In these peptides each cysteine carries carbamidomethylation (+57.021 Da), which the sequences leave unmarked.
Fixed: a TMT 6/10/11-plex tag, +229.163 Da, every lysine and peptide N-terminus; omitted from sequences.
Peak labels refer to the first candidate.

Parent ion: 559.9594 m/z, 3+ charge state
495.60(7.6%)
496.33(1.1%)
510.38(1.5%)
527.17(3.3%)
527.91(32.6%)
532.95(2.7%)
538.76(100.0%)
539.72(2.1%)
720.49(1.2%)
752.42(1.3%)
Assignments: none made
Candidates, best first: {"RQVQGM[Oxidation]QSSQQR": "weak"}

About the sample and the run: Biological source: Mus musculus. Proteolysis: trypsin. MS2 spectra: CID, acquired on Orbitrap Fusion Lumos. Fragment masses are of low resolution, good to about 0.5 m/z.